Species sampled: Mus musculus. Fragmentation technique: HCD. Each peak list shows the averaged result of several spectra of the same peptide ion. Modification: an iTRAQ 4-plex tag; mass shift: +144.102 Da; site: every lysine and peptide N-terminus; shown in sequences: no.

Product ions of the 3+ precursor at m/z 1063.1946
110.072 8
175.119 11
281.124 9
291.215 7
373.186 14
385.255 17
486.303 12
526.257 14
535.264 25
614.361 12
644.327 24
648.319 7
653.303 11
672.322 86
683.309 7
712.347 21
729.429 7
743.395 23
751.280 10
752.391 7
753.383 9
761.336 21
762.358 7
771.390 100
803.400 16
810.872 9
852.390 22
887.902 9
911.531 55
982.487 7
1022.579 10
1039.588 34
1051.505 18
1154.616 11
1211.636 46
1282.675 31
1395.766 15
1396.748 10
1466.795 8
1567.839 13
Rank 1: FGGEHVPNS(+79.97)PFQVTALAGDQPTVQTPLR
Confidence: 99%
Matched intensity: 90% | Bond coverage: 17 of 27 | Protein: Filamin-A (Flna, Q8BTM8) | Location: 1726-1753 | Species: Mus musculus
Annotation: 771.390 = b6, 672.322 = b5, 911.531 = y8, 1211.636 = y11, 1039.588 = y9, 1282.675 = y12, 535.264 = b4, 644.327 = a5, 743.395 = a6, 852.390 = b14-H2O^2+, 712.347 = b12-H3PO4^2+, 761.336 = b12^2+, 1051.505 = b9-H3PO4, 385.255 = y3, 1395.766 = y13, 526.257 = b9-H3PO4^2+, 373.186 = internal PFQ, 1567.839 = y15, 486.303 = y4, 614.361 = y5, 1154.616 = y10, 175.119 = y1, 751.280 = internal PNS(+79.97)PFQ, 1396.748 = y13 iso1, 887.902 = b15-H2O^2+, 810.872 = b13^2+, 753.383 = b6-H2O, 110.072 = imm. H, 1466.795 = y14, 648.319 = b11-H3PO4^2+, 982.487 = b8